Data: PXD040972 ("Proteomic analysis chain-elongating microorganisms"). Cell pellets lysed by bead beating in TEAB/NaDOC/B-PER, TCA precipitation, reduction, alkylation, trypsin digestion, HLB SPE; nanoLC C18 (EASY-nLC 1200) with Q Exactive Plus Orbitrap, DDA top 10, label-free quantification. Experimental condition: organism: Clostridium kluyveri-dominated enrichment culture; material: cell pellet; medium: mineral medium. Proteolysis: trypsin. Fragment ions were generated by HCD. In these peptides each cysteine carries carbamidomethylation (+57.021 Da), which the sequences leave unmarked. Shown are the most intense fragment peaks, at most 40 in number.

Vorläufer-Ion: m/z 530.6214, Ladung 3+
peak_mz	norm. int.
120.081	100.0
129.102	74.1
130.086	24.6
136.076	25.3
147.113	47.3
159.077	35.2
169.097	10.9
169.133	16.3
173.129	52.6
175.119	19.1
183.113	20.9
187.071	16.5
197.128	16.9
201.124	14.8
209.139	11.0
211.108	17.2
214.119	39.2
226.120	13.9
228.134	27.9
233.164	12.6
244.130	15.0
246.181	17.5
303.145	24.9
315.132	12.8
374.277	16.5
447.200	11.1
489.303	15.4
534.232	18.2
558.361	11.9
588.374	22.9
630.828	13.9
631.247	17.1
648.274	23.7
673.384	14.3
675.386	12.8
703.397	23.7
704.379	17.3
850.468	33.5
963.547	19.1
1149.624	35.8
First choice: GGVVQGEIFDVDKVK
P(correct): 0.99
Molecular formula: C71H116N18O23
Calculated mass: 1588.8461 Da
Error: -2.3 ppm
Bond coverage: 10 of 14
Order not shown by the fragments: G1-V3, V4-Q5, G6-E7
Interpreted peaks: 120.081 (Imm-F) | 129.102 (y1-H2O) | 130.086 (y1-NH3) | 147.113 (y1) | 159.077 (GE-CO internal) | 187.071 (GE internal) | 214.119 (b3) | 228.134 (VQ internal) | 244.130 (DK internal) | 246.181 (y2) | 315.132 (QGE internal) | 374.277 (y3) | 489.303 (y4) | 588.374 (y5) | 630.828 (y11-NH3²⁺) | 703.397 (y6) | 850.468 (y7) | 963.547 (y8) | 1149.624 (y10)